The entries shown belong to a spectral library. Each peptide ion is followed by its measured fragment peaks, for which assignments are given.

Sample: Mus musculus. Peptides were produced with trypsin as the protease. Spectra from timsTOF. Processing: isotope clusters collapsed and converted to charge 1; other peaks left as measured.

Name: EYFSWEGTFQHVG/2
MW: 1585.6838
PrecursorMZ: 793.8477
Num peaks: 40
110.0715 247 imm H
120.0809 999 imm F
127.0867 97
129.1023 330
130.0651 113
136.0756 435 imm Y
143.1179 146
152.0567 132
159.0916 340 imm W
177.1020 101
186.0875 112
187.0713 126 internal-EG
187.1439 87
197.1286 102
199.1804 94
201.1234 143
204.0983 125
207.1124 94 internal-FS-CO
212.1028 136
215.1389 122
235.1059 88 internal-FS
237.1361 91 internal-HV
242.1862 193
247.1072 162
265.1181 651 a2
270.1812 127
274.1247 157
275.1022 93 b2-H2O
286.1549 228
293.1127 334 b2
311.1716 126
312.1662 224 y3
571.2614 82
670.3342 97 y6-H2O
745.3567 200 y7
856.3850 81
874.4055 181 y8
1060.4816 84 y9
1147.5157 126 y10
1198.5399 107
Chance of being right: 0.99

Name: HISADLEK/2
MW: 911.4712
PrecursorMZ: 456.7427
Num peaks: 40
64.0676 471
70.0660 450
72.0816 421
74.0608 158
84.0451 208 imm E-H2O
84.0814 747 imm K-NH3
86.0971 720 imm L/I
101.0715 131
102.0554 270 imm E
110.0717 999 imm H
116.1074 123
120.0809 244
129.1024 814 y1-H2O
130.0865 335 y1-NH3
136.0758 777
141.1025 73
143.1180 77
147.1129 532 y1
173.1286 304
175.1192 203
193.0972 128
201.1233 111
207.1127 628
223.1076 123
223.1556 717 a2
235.1083 178
251.1501 352 b2
252.2155 159
258.1439 196 y2-H2O
274.1035 78 internal-SAD
276.1552 109 y2
389.2406 87 y3
477.2243 168
524.2471 209 b5
557.2972 74 y5-H2O
606.2657 117
662.3354 184 y6
677.3044 410
713.3574 178
912.4767 244 p
Chance of being right: 0.95

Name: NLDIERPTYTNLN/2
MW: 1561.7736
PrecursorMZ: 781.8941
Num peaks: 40
110.0715 146
120.0808 123
129.1022 169
133.0609 143 y1
136.0755 243 imm Y
147.1130 76
152.0566 73
159.0763 170
159.0914 92
161.0924 86
183.1127 94
187.0712 174
197.1284 167
200.1393 545 a2
215.1391 199
216.0976 84
228.1341 339 b2
229.1179 98 y2-NH3
244.0925 137
246.1455 99 y2
286.1388 91
288.0841 79
315.1309 66
343.1613 132 b3
458.1893 98
543.2774 69
612.3105 87
671.3354 67
786.3705 104
866.5104 113
975.4940 92
992.5155 999
1074.5139 81
1090.5161 113 y9-NH3
1102.5471 108 b9
1203.5983 151 b10
1259.5193 135
1317.6379 292 b11
1319.5922 70
1335.6539 108 y11
Chance of being right: 0.99